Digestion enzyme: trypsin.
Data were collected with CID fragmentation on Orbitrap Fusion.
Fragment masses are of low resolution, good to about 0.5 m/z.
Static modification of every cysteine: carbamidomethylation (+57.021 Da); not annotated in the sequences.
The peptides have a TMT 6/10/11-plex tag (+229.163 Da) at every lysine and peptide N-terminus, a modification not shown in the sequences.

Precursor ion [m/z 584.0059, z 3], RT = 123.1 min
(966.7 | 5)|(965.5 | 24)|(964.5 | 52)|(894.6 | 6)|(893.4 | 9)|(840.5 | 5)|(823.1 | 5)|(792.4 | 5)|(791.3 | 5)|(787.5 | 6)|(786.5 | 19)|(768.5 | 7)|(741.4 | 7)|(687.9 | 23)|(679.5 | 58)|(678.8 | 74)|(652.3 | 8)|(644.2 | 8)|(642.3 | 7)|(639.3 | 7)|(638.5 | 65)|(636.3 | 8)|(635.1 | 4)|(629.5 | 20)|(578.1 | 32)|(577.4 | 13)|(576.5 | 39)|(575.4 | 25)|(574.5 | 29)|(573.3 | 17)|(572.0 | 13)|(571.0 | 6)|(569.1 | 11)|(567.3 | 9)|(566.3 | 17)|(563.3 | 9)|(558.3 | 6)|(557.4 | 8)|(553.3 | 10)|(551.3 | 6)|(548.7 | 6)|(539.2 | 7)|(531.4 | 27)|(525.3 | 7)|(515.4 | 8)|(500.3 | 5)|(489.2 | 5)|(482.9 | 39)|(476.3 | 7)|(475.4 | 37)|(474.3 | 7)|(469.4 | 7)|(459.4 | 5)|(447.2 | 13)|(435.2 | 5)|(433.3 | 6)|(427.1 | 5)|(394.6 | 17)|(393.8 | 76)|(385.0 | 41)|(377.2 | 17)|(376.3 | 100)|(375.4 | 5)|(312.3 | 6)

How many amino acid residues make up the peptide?
11 residues.

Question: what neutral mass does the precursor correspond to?
Evaluating 3 × (m/z − 1.00728) gives 1748.996 Da.

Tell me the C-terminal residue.
K = lysine.

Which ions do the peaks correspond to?
| m/z | ion |
|---|---|
| 376.3 | y1 |
| 475.4 | y2 |
| 576.5 | y3 |
| 786.5 | y5 |
| 393.8 | y5(2+) |
| 679.5 | y10(2+) |
| 893.4 | b5 |
| 447.2 | b5(2+) |
| 964.5 | b6 |
| 482.9 | b6(2+) |
| 531.4 | b7(2+) |
| 638.5 | b9(2+) |
| 687.9 | b10(2+) |
| 768.5 | y5-H2O |
| 840.5 | y6-NH3 |
| 629.5 | b9-H2O(2+) |
| 578.1 | parent-H2O(3+) |
| 377.2 | y1+i |
| 476.3 | y2+i |
| 577.4 | y3+i |
| 787.5 | y5+i |
| 965.5 | b6+i |

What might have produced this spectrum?
YELEEAPLTVK [0.99]

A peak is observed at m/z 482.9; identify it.
m/z 482.9 is due to b6(2+), that is, the first 6 residues (YELEEA), charge 2+.